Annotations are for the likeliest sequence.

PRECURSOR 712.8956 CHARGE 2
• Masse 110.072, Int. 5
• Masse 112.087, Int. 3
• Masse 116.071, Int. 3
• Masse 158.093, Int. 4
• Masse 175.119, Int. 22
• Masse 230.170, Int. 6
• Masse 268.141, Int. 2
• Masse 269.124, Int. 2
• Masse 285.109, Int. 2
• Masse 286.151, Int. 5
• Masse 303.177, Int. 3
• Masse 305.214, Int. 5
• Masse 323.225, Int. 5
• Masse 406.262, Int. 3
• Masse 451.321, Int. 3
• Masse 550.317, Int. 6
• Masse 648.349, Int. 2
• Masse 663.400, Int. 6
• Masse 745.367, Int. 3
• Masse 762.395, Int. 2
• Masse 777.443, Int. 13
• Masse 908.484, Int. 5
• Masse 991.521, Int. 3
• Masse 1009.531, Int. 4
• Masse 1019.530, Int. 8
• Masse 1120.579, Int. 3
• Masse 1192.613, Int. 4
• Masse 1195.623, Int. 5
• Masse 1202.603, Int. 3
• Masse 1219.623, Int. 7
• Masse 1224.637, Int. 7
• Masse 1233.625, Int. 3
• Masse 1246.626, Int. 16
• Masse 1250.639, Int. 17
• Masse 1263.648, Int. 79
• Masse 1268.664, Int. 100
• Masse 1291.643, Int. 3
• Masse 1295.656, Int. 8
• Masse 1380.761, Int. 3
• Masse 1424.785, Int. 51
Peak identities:
* 112.087 = imm R-17
* 158.093 = y1-17
* 175.119 = y1
* 286.151 = y2-17
* 303.177 = y2
* 305.214 = whole tag
* 406.262 = b1
* 550.317 = b3
* 648.349 = y5
* 663.400 = b4
* 745.367 = y6-17
* 762.395 = y6
* 777.443 = b5
* 908.484 = b6
* 991.521 = b7-18
* 1009.531 = b7
* 1019.530 = y9
* 1424.785 = parent
Rank 1: (tmtpro)-TGSLNMTLQR (confidence 0.99)
Modifications: a TMTpro tag on the N-terminus
Error: -0.8 ppm
Bonds covered: 8 of 9
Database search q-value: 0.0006
Observed mass: 1423.777 Da
Specificity: one end was not made by the enzyme

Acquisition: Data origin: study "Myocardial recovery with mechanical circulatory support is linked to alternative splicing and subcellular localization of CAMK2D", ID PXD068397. Origin (species): Homo sapiens. Protease for the digest: trypsin. The mass spectrometer was Q Exactive HF-X. Fragment m/z values are singly charged equivalents where a charge could be assigned, and as recorded otherwise.